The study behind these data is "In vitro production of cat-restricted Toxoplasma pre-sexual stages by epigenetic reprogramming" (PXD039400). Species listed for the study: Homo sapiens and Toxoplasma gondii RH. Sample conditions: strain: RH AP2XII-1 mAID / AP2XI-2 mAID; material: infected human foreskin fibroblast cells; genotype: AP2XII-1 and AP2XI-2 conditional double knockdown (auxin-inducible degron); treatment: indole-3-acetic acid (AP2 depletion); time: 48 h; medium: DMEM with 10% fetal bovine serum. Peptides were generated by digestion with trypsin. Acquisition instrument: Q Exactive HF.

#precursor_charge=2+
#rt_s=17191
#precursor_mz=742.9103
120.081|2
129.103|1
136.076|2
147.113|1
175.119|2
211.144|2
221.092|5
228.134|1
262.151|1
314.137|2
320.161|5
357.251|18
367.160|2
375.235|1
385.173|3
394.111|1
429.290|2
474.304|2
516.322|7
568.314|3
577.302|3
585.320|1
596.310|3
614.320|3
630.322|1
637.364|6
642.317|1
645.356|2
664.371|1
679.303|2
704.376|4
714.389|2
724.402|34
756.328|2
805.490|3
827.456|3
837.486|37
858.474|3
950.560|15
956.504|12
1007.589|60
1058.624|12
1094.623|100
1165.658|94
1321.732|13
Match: YGVASGLLSYVLSR, almost certain
Modifications: none
Explained intensity: 76%
Protein match: Acetyltransferase domain-containing protein (BN1205_074260, B9PKR9)
Location: 131-144
Taxon: Toxoplasma gondii
Residues the ladder does not order: Y1-G2
Fragment assignments: y1 at 175.119; y2 at 262.151; y3 at 375.235; y4 at 474.304; y5 at 637.364; y6 at 724.402; y7 at 837.486; y8 at 950.560; y9 at 1007.589; y10 at 1094.623; y11 at 1165.658; b2 at 221.092; b3 at 320.161; b7-H2O at 630.322; internal GVA at 228.134; imm. Y at 136.076